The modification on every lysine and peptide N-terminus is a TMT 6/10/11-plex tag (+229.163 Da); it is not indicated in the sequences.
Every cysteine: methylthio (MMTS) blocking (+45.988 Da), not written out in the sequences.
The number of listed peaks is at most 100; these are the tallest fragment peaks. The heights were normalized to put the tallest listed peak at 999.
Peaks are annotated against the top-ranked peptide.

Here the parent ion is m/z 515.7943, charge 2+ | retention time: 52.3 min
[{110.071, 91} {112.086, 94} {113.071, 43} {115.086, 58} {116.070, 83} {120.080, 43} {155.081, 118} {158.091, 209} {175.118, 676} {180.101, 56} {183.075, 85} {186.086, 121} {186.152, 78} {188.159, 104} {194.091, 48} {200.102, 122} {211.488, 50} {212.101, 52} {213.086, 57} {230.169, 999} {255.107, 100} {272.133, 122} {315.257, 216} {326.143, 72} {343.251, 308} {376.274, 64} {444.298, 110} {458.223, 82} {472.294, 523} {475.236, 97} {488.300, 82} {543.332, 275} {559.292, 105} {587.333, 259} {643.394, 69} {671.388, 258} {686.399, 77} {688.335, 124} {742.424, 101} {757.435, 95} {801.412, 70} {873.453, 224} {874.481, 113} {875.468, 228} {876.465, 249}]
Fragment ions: 175.118 = y1 +R, 559.292 = y5, 688.335 = y6 +E, 343.251 = b1 +L, 472.294 = b2 +E, 543.332 = b3 +A, 671.388 = b4 +Q, 742.424 = b5 +A, 158.091 = y1-NH3, 272.133 = y2-NH3, 315.257 = a1, 444.298 = a2, 643.394 = a4, 186.086 = int(AN), 200.102 = int(AQ), 112.086 = imm(R-NH3), 230.169 = cleaved tag
Best hit: LEAQANR - 99%
Chemical formula: C40[13C]4H76N13[15N]O14; Theoretical neutral mass: 1029.5770 Da; Precursor mass error: -2.9 ppm; Explained intensity: 61%; Cleavages seen: 6 of 6; Observed mass: 1029.574 Da; Stretches of unproven order: none

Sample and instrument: The study's record names Mus musculus and Rattus norvegicus. Protease used: trypsin. The mass spectrometer was Q Exactive HF.